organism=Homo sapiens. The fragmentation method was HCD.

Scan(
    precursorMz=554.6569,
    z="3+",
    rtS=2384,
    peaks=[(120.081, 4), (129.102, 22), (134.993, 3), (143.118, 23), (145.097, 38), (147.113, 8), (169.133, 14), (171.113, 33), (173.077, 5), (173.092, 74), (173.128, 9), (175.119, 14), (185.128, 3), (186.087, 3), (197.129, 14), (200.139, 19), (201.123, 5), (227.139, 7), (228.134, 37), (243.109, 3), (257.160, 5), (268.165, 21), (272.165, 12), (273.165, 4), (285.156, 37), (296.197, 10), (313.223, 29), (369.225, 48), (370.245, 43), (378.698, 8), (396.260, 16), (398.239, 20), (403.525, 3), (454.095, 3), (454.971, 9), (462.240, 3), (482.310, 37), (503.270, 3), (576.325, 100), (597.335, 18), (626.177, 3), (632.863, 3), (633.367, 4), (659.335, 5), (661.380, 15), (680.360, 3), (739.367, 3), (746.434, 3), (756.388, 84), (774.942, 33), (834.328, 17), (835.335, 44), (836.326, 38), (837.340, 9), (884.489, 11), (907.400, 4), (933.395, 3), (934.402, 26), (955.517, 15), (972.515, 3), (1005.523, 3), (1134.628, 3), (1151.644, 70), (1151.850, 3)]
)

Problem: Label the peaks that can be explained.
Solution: 576.33 = y11^2 | 756.39 = y7 | 1151.64 = y11 | 370.25 = a5 | 228.13 = b3 | 285.16 = int. GGLG | 171.11 = b2 | 774.94 = y16^2 | 143.12 = a2 | 129.10 = y1-H2O | 268.17 = int. GIP | 398.24 = b5 | 200.14 = a3 | 396.26 = int. PVAK | 661.38 = y13^2 | 955.52 = y9 | 197.13 = int. PV | 169.13 = int. PV-CO | 884.49 = y8 | 378.70 = y7^2 | 147.11 = y1 | 659.34 = y6 | 633.37 = y12^2 isotope | 746.43 = y15^2 | 739.37 = y7-NH3 | 186.09 = int. AN | 1134.63 = y11-NH3 | 632.86 = y12^2

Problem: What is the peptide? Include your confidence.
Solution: IGGLGIPVAKPPANTEK [99%]

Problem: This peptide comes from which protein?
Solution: Dual E2 ubiquitin-conjugating enzyme/E3 ubiquitin-protein ligase BIRC6 (BIRC6, Q9NR09), residues 2537 to 2553.

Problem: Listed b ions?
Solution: b2, b3 and b5.

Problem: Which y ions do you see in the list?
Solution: y1, y6, y7, y8, y9, y11, y12, y13, y15 and y16.